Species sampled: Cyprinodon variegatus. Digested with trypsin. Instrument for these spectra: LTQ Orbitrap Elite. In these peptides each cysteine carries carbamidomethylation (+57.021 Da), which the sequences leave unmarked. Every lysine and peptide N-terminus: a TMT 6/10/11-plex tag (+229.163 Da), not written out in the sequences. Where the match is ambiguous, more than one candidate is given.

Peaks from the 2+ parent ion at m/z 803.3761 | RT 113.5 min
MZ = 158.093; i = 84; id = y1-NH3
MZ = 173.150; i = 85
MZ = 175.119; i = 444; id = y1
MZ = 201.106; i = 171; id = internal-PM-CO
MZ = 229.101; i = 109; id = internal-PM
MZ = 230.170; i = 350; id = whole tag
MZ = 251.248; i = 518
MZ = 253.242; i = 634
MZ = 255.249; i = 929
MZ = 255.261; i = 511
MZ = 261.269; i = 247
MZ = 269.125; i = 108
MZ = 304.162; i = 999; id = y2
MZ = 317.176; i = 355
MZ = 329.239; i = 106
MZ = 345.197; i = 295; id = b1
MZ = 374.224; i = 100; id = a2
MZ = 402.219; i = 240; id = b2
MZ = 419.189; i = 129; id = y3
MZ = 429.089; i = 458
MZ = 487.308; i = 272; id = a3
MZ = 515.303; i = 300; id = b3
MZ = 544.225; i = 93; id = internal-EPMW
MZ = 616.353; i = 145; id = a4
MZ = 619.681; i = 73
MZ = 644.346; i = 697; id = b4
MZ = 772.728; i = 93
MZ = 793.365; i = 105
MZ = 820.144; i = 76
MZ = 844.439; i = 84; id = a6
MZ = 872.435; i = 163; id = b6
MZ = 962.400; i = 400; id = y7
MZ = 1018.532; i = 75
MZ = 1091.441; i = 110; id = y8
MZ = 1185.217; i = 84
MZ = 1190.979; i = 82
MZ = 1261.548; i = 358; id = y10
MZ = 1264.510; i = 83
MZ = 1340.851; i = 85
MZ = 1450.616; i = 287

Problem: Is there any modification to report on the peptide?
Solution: No modification to report.

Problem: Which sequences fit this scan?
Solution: DGIEPMWEDER
Match probability: 99%

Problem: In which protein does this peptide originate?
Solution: Eukaryotic translation initiation factor 4eb (A0A3Q2EAZ9), residues 103 to 113 (shared; other genes: 4).

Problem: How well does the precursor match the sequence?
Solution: +2.0 ppm, based on a calculated m/z of 803.3745.

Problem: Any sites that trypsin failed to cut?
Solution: Missed sites: 0.

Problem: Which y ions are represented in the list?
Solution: y1, y2, y3, y7, y8 and y10.